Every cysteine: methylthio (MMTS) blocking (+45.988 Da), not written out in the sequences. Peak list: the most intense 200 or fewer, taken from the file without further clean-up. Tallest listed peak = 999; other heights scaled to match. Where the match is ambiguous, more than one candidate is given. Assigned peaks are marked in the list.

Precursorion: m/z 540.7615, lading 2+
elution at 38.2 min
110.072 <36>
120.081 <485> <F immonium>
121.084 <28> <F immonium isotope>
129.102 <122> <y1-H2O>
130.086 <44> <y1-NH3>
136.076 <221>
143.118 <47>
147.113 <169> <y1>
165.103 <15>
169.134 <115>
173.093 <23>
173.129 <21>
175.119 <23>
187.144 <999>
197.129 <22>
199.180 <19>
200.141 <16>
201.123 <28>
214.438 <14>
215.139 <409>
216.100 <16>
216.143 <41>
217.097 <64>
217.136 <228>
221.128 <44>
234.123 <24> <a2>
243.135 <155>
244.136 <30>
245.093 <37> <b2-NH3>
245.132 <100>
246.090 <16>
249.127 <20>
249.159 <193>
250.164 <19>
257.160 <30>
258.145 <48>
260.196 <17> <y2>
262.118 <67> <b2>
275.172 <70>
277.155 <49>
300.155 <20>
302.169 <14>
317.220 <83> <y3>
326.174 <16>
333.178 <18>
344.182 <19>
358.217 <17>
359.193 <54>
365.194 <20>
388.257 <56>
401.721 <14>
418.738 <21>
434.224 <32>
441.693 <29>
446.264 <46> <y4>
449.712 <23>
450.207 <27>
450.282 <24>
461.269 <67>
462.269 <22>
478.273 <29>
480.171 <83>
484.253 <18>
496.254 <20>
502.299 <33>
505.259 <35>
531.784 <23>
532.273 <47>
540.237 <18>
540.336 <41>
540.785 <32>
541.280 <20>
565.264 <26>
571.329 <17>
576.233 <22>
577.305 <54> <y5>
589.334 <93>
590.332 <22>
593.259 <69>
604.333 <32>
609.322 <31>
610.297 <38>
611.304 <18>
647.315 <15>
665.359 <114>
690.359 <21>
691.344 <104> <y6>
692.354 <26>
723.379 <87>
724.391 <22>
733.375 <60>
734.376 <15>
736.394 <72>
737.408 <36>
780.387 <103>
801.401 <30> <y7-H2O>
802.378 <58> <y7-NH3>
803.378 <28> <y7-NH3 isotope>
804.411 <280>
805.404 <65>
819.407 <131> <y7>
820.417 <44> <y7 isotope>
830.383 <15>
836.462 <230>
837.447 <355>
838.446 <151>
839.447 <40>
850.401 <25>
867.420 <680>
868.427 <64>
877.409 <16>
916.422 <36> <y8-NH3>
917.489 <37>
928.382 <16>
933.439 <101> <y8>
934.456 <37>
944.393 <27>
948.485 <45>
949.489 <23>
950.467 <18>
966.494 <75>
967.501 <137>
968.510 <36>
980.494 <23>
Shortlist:
  FNQNMEGLK [confident, 99%]
Elemental formula: C46H73N13O15S; Calculated mass: 1079.5070 Da; Error: +1.4 ppm; Matched intensity: 19%; Bonds covered: 8 of 8; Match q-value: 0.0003; Protein match: Apolipoprotein A-IV (Apoa4, P02651); Residues the ladder does not order: none

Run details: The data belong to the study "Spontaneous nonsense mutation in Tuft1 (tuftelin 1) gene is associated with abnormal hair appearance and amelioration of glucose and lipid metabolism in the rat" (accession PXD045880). The sample originates from Rattus norvegicus. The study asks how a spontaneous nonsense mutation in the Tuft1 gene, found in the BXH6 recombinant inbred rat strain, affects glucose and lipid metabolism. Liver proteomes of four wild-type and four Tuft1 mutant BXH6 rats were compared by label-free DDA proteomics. Sample details: strain: BXH6 recombinant inbred; material: liver; genotype: Tuft1 nonsense mutant. Proteins were proteolysed with trypsin. MS2 spectra: HCD, acquired on Orbitrap Exploris 480.